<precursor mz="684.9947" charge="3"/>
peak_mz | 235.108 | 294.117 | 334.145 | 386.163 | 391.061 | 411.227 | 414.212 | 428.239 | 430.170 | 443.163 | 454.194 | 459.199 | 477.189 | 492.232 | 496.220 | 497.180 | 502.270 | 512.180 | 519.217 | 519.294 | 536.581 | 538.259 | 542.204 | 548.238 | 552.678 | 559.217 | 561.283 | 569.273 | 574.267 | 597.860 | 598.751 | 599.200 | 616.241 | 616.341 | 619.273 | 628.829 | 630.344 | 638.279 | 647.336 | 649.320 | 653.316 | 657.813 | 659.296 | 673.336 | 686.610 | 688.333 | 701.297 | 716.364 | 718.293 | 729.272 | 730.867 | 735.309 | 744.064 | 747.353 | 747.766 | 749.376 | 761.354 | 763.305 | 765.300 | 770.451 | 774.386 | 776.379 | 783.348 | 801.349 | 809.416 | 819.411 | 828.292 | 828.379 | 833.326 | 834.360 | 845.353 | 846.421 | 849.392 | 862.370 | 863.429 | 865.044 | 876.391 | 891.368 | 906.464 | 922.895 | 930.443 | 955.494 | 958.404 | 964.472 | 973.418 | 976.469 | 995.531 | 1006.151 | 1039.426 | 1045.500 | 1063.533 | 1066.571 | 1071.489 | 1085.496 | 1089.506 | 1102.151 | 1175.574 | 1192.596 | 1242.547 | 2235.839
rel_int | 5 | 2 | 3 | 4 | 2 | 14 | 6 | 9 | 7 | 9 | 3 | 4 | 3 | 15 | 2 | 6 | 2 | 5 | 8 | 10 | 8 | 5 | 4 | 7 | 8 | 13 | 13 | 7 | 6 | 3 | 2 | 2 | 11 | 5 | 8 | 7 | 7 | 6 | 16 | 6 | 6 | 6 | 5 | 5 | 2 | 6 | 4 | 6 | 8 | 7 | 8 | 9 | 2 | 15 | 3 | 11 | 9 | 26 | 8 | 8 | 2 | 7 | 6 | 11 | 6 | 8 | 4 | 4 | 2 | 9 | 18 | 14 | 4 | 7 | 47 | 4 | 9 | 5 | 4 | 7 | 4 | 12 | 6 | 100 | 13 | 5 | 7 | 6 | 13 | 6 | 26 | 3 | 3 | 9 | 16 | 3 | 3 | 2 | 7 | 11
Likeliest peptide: NEWEGFVQVTDTQMLQK (confident)
Theoretical neutral mass: 2051.9622 Da | Precursor error: +0.0 ppm | Bonds covered: 9 of 16 | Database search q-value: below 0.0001 | From protein: oxoglutarate dehydrogenase (succinyl-transferring) (SAMN05444388_101694, A0A1M6QCM0) | Protein positions: 523-539 | Species: Flavobacterium johnsoniae | Order not shown by the fragments: N1-W3, D11-Q13, M14-K17
Peaks accounted for:
519.29 y4
863.43 y7
964.47 y8
1063.53 y9
430.17 b3
559.22 b4
616.24 b5
763.31 b6
862.37 b7
1089.51 b9
502.27 y4-17
599.20 b5-17
845.35 b7-17
973.42 b8-17
1071.49 b9-18
735.31 a6

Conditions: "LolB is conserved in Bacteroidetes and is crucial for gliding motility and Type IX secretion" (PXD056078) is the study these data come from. Organism of origin: Flavobacterium johnsoniae. The digest was prepared with trypsin. The instrument was timsTOF Pro.